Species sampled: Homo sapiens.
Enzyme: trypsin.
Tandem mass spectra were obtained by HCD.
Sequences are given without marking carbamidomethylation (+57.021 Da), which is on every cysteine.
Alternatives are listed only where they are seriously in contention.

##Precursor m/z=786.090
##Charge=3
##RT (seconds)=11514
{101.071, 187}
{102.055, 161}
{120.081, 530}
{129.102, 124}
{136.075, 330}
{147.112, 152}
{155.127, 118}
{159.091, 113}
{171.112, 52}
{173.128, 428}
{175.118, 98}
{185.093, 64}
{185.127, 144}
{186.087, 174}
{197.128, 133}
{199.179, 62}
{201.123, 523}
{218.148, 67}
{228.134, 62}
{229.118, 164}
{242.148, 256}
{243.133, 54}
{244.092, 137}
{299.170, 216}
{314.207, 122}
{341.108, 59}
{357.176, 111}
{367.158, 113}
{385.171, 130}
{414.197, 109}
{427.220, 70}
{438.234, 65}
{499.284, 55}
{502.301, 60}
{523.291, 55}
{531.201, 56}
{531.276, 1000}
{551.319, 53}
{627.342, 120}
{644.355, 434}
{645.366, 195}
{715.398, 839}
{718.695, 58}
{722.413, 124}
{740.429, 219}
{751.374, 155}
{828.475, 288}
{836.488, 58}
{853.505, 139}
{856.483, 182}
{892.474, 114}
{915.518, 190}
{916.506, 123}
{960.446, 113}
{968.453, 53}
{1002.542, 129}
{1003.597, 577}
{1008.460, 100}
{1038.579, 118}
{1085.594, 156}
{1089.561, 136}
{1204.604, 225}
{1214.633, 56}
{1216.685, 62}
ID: TVLGQQILGQ(deam)LDSSSLALPSEAK
How sure: 50%
Other contenders: TVLGQQILGQLDSSSLALPSEAK via the M+1 peak (45%)
Protein match: Plakophilin-2 (PKP2, Q99959) | Location: 15-37 | Neutral mass: 2355.248 Da
Ions assigned for the first candidate: 147.112 (y1); 218.148 (y2); 531.276 (y5); 644.355 (y6); 715.398 (y7); 828.475 (y8); 915.518 (y9); 1002.542 (y10); 1089.561 (y11); 1204.604 (y12); 201.123 (b2); 314.207 (b3); 499.284 (b5); 627.342 (b6); 740.429 (b7); 853.505 (b8); 129.102 (y1-18); 722.413 (b7-18); 836.488 (b8-17); 173.128 (a2); 171.112 (int LG); 185.093 (int PS); 185.127 (int LA); 186.087 (int GQ); 229.118 (int LD); 242.148 (int QI); 243.133 (int Q(deam)L); 299.170 (int LGQ); 385.171 (int PSEA); 427.220 (int LPSE); 101.071 (Imm-Q); 102.055 (Imm-E)